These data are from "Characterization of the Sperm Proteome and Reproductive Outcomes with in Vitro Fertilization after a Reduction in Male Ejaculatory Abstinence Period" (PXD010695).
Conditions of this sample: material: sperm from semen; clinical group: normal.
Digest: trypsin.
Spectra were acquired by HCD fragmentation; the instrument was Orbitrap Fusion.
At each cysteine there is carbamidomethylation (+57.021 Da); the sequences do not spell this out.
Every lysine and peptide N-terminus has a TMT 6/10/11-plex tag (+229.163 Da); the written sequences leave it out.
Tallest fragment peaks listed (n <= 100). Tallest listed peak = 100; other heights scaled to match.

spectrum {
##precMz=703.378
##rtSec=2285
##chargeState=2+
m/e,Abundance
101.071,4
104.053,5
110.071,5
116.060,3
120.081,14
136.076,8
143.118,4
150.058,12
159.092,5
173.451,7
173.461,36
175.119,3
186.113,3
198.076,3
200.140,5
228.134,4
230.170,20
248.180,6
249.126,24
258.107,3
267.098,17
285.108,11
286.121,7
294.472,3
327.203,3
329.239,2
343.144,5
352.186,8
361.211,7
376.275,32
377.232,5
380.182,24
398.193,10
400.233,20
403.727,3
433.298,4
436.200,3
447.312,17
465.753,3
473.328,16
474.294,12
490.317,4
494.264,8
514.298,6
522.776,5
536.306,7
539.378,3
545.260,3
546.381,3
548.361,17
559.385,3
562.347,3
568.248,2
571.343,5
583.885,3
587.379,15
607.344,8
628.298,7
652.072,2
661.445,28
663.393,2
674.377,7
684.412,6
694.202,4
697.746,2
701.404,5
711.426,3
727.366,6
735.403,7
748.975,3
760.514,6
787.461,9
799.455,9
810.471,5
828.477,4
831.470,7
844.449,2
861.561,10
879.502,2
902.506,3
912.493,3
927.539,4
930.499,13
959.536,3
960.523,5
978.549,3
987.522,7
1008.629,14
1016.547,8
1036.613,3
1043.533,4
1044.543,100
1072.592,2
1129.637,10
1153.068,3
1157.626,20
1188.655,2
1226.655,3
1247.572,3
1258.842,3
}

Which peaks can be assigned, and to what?
y1 +M 150.058 | y2 +V 249.126 | b1 +M 361.211 | b2 +L 474.294 | b3 +L 587.379 | b5 +DP 799.455 | b6 +M 930.499 | b7 +G 987.522 | b8 +G 1044.543 | b9 +I 1157.626 | b6-H2O 912.493 | a3 559.385 | a6 902.506 | a8 1016.547 | a9 1129.637 | internal-GGI 228.134 | internal-PMG 286.121 | internal-GGIV 327.203 | internal-PMGG 343.144 | imm. M 104.053 | intact tag 230.170

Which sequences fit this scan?
MLLDPMGGIVM
Certainty: firm, 99%

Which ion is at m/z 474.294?
The ion at m/z 474.294 is b2, corresponding to the first 2 residues (ML), charge 1+.

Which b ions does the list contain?
b1, b2, b3, b5, b6, b7, b8 and b9.

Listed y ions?
y1 and y2.